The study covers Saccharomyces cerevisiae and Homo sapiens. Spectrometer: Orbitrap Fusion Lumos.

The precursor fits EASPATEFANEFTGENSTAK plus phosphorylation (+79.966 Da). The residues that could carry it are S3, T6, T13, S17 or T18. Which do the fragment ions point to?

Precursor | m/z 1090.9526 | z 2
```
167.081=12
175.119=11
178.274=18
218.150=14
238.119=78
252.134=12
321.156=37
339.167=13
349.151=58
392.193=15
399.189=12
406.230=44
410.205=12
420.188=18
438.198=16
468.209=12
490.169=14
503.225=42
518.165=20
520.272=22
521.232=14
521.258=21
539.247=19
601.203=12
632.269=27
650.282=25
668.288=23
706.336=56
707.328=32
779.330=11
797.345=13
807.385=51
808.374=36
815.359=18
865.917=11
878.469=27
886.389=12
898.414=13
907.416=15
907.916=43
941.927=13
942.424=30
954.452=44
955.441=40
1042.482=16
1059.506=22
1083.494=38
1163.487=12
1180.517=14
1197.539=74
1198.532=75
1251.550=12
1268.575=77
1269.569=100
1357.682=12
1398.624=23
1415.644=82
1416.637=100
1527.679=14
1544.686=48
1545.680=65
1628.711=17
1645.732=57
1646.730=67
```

The assignment to S3 agrees with y17++ at 907.416 and y15 at 1645.732, while the assignment to T6 does not. Ion evidence (y11 at 1197.539, y12 at 1268.575 and y13 at 1415.644) fits S3, not T13. Compatible with y11 at 1197.539, y12 at 1268.575 and y13 at 1415.644: S3. Not compatible: S17. Site assignment: S3 (EAS[+79.9663]PATEFANEFTGENSTAK).

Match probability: 99%
What each peak is: y12 M+1 at 1269.57 | y13 M+1 at 1416.64 | y13 at 1415.64 | y12 at 1268.58 | y11 M+1 at 1198.53 | y11 at 1197.54 | y15 M+1 at 1646.73 | y14 M+1 at 1545.68 | y15 at 1645.73 | y7 at 706.34 | y8 at 807.39 | y14 at 1544.69 | y9 at 954.45 | y4 at 406.23 | y9 M+1 at 955.44 | y10 at 1083.49 | y7 M+1 at 707.33 | y13-NH3 at 1398.62 | b7-H3PO4 at 668.29 | y5 at 520.27 | b5-H2O at 518.17 | b6-H3PO4 at 539.25 | b8-H3PO4 at 815.36 | y15-NH3 at 1628.71 | b5-H3PO4 at 438.20 | y17++ at 907.42 | y2 at 218.15 | y11-NH3 at 1180.52 | y17-H2O++ at 898.41 | y18-H3PO4++ at 941.93 | internal PATE at 399.19 | b9-H3PO4 at 886.39 | y12-NH3 at 1251.55